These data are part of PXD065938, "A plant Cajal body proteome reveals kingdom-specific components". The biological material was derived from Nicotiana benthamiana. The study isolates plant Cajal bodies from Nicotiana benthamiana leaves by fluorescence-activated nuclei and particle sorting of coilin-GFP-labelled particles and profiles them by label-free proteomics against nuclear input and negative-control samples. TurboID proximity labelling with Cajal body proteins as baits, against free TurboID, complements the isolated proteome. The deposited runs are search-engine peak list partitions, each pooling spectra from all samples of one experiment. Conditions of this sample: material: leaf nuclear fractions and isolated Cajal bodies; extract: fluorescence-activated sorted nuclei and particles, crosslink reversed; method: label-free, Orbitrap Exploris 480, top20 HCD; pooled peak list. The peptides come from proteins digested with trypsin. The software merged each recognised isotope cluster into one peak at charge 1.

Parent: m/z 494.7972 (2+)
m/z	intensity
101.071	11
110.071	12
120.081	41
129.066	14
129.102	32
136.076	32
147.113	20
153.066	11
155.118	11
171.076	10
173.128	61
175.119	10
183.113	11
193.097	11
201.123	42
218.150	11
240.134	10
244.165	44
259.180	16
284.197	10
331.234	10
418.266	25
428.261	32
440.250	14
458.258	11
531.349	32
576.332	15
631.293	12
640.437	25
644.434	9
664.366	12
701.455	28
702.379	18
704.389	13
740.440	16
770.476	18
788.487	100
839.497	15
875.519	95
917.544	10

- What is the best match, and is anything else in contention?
  AGGYGLIIPK
Confidence: 0.98

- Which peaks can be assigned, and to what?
  147.113 y1 +K, 244.165 y2 +P, 640.437 y6, 917.544 y9 +GGY, 129.066 b2 +AG, 129.102 y1-H2O, 101.071 a2, 136.076 immonium Y

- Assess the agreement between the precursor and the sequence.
  With a calculated m/z of 494.7949, the error comes to +4.6 ppm.

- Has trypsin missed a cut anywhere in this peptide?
  The peptide contains none.